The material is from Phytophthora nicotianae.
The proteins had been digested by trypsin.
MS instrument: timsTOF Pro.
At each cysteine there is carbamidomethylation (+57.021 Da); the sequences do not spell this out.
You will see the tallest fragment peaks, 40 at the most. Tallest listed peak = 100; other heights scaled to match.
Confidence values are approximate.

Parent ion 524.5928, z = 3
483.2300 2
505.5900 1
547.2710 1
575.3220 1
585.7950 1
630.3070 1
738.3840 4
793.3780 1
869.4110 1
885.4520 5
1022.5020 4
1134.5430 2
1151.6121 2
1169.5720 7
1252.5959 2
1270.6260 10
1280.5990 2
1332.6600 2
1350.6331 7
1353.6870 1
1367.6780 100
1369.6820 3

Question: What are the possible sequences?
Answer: GFPTFHFYVNQSK, probability 0.99

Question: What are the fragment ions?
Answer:
575.3220 → y5
738.3840 → y6 +Y
885.4520 → y7 +F
1022.5020 → y8 +H
1169.5720 → y9 +F
1270.6260 → y10 +T
1367.6780 → y11 +P
505.5900 → y12+++ +F
1252.5959 → y10-H2O
1350.6331 → y11-NH3
547.2710 → int(HFYV)
630.3070 → int(PTFHF)